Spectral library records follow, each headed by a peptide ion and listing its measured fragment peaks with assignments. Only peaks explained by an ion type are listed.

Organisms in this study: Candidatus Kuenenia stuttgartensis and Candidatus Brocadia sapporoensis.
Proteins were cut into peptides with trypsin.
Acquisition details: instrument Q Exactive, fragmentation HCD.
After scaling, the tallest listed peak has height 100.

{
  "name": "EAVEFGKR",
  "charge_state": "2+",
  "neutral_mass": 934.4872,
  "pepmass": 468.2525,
  "msms": [[72.082,72,"immonium V"],[84.045,16,"immonium E-H2O"],[84.082,100,"immonium K-NH3"],[101.108,7,"immonium K"],[102.056,16,"a1"],[112.088,5,"immonium R-NH3"],[120.081,23,"immonium F"],[173.093,19,"a2"],[175.120,35,"y1"],[183.077,9,"b2-H2O"],[201.088,17,"b2"],[282.145,5,"b3-H2O"],[309.672,7,"y5-H2O²⁺"],[360.236,12,"y3"],[459.250,5,"p-H2O²⁺"],[507.307,24,"y4"],[636.349,18,"y5"],[735.415,9,"y6"]]
}
Assignment confidence: 0.99

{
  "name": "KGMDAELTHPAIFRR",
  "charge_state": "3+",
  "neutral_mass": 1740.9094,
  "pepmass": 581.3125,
  "msms": [[120.082,28,"immonium F"],[157.109,8,"y1-H2O"],[158.093,9,"y1-NH3"],[169.098,22,"b2-NH3"],[175.120,100,"y1"],[380.237,43,"y6²⁺"],[555.831,17,"y9²⁺"],[585.356,13,"internal PAIFR"],[655.872,36,"y11²⁺"],[713.394,12,"y12²⁺"],[742.446,25,"y6-NH3"],[759.466,27,"y6"],[778.910,14,"y13²⁺"],[798.911,8,"y14-NH3²⁺"],[807.419,54,"y14²⁺"]]
}
Assignment confidence: 0.99

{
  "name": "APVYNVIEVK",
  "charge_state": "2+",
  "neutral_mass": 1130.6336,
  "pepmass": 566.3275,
  "msms": [[84.045,14,"immonium E-H2O"],[84.082,54,"immonium K-NH3"],[86.097,82,"immonium L/I"],[87.056,10,"immonium N"],[102.056,16,"immonium E"],[129.103,66,"y1-H2O"],[130.087,29,"y1-NH3"],[136.076,86,"immonium Y"],[141.103,90,"a2"],[147.113,51,"y1"],[169.098,100,"b2"],[169.134,95,"internal PV-CO"],[185.165,8,"internal VI-CO"],[186.124,9,"internal NV-CO"],[197.129,42,"internal PV"],[213.161,6,"internal VI"],[214.120,15,"internal NV"],[215.140,7,"internal IE-CO"],[243.134,9,"internal IE"],[246.182,47,"y2"],[268.166,23,"b3"],[278.114,28,"internal YN"],[327.204,9,"internal NVI"],[342.204,11,"internal VIE"],[357.215,23,"y3-H2O"],[360.194,10,"internal PVY"],[375.225,18,"y3"],[377.184,40,"internal VYN"],[456.246,12,"internal NVIE"],[474.239,10,"internal PVYN"],[476.253,11,"internal VYNV"],[488.311,19,"y4"],[490.269,6,"internal YNVI"],[530.809,10,"y9²⁺"],[573.305,11,"internal PVYNV"],[587.379,8,"y5"],[864.485,53,"y7"],[963.556,18,"y8"]]
}
Assignment confidence: 0.99